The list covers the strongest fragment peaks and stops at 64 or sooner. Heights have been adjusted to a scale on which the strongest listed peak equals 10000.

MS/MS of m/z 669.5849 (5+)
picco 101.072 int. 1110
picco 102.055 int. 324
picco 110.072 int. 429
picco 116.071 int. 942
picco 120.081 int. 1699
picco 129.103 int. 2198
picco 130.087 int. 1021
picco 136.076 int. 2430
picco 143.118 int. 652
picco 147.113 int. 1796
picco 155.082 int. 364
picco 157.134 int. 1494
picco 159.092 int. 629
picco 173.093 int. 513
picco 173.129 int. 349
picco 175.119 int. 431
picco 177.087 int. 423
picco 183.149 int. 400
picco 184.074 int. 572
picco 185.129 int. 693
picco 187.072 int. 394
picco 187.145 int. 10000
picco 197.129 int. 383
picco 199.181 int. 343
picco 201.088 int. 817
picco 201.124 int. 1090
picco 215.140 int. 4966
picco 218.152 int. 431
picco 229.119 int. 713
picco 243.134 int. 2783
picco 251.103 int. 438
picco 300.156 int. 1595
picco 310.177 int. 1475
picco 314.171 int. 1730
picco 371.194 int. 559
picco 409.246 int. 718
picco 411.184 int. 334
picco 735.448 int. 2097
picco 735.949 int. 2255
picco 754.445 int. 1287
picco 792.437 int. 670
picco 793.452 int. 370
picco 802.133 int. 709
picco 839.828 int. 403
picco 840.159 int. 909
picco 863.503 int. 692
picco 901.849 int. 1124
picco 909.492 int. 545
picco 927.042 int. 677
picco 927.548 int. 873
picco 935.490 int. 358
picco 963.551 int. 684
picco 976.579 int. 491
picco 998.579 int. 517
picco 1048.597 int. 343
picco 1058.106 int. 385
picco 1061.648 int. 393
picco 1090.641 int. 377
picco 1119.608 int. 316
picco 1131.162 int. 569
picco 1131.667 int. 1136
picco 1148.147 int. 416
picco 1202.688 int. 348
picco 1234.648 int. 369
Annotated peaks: {"y1": 147.113, "y2": 310.177, "y3": 409.246, "y9": 1131.667, "y12(2+)": 735.448, "y19(2+)": 1131.162, "y19(3+)": 754.445, "y20(2+)": 1202.688, "y20(3+)": 802.133, "y21(3+)": 839.828, "y22(3+)": 863.503, "y23(3+)": 901.849, "b2": 215.140, "y1-H2O": 129.103, "y1-NH3": 130.087, "b2-H2O": 197.129, "a2": 187.145, "internal AI-CO": 157.134, "internal EA-CO": 173.093, "internal AI": 185.129, "internal DA": 187.072, "internal EA": 201.088, "internal ID-CO": 201.124, "internal ID": 229.119, "internal LE": 243.134, "internal AID": 300.156, "internal LEA": 314.171, "internal AIDA": 371.194, "imm. Q": 101.072, "imm. E": 102.055, "imm. Y": 136.076, "y12(2+) isotope": 735.949, "y21(3+) isotope": 840.159}
Putative IDs: {"TLLEAIDAIE(me)PPKRPTDKPLRLPLQDVYK": 0.25, "TLLE(me)AIDAIEPPKRPTDKPLRLPLQDVYK": 0.05}
Measured neutral mass: 3342.888 Da

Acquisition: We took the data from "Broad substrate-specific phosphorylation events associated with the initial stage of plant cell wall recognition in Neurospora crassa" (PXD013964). Species sampled: Neurospora crassa. Recorded for this sample: strain: FGSC 2489; genotype: wild type; medium: Vogel's salts, pre-grown on 2% sucrose; treatment: cellobiose; dose: 0.5%; time: 2 minute. The proteins underwent trypsin digestion. The peptides were measured on Q Exactive.